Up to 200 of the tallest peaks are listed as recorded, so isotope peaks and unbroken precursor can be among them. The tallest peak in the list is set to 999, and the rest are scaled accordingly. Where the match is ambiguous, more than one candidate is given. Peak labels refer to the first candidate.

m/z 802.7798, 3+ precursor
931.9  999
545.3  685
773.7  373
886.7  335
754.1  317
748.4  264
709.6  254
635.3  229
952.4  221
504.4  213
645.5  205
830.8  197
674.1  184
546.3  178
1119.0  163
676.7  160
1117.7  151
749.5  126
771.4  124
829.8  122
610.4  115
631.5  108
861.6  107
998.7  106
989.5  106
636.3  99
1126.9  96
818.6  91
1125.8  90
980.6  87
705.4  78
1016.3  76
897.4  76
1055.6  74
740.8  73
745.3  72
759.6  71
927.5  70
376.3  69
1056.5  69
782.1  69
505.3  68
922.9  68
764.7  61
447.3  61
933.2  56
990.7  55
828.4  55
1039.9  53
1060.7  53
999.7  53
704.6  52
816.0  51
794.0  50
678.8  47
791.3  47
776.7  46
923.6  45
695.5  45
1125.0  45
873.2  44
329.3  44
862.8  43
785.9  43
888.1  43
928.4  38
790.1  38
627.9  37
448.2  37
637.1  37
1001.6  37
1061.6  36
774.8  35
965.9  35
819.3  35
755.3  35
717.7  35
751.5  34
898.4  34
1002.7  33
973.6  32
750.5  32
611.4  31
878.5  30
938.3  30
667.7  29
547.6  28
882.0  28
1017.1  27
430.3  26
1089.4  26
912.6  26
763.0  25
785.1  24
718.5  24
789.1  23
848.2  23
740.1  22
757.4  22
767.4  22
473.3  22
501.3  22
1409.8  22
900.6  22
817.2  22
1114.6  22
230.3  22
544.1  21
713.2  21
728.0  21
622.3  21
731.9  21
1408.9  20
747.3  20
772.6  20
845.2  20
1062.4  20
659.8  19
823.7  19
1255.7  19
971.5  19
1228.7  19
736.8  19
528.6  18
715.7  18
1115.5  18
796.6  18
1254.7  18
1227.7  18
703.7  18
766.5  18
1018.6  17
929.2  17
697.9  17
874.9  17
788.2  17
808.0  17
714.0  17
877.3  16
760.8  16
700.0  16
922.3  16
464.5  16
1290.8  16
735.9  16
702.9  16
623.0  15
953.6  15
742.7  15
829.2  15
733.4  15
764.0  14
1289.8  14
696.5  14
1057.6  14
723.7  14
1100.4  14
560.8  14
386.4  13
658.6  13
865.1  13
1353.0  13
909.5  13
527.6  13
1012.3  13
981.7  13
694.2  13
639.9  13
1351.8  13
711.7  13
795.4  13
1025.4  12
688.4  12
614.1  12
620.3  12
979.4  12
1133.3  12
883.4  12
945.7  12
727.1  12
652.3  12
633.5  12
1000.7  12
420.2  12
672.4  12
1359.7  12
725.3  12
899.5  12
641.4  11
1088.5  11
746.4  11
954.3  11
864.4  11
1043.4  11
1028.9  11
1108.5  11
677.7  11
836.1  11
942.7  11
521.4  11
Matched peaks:
* 931.9 = y17^2
* 545.3 = b3
* 773.7 = b14^2
* 886.7 = b16^2
* 748.4 = y5
* 709.6 = b13^2
* 635.3 = y4
* 952.4 = b17^2
* 504.4 = y3
* 645.5 = b11^2
* 674.1 = b12^2
* 546.3 = b3 isotope
* 676.7 = y11^2
* 1117.7 = y9
* 749.5 = y5 isotope
* 771.4 = b5
* 829.8 = b15^2
* 861.6 = y6
* 998.7 = b8
* 989.5 = y7
* 636.3 = y4 isotope
* 818.6 = y15^2
* 1055.6 = b9
* 927.5 = b7
* 376.3 = y1
* 505.3 = y3 isotope
* 447.3 = y2
* 990.7 = y7 isotope
* 828.4 = b6
* 1060.7 = y8
* 999.7 = b8 isotope
* 329.3 = b1
* 862.8 = y6 isotope
* 928.4 = b7 isotope
* 1061.6 = y8 isotope
* 1409.8 = y12 isotope
* 1408.9 = y12
* 772.6 = b5 isotope
* 829.2 = b6 isotope
Candidate sequences: {"[TMT6plex]-VTDPEGVAGPHGAQILMGAK[TMT6plex]": 0.99}
Mods: a TMT 6/10/11-plex tag on the N-terminus and a TMT 6/10/11-plex tag on K20
Elemental formula: C100[13C]8H178N26[15N]2O31S
Error: +1.4 ppm
Share of listed intensity explained: 55%
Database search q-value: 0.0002
Organism: Paratrimastix pyriformis
Precursor neutral mass: 2405.318 Da

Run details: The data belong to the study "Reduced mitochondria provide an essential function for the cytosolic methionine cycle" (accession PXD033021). Sample organism: Paratrimastix pyriformis. Experimental condition: material: cells; tmt channels: differential centrifugation subcellular fractions (LOPIT). Proteins were digested with trypsin. Instrument: Orbitrap Fusion; fragmentation: CID. The fragment scans are low resolution (about ±0.5 m/z).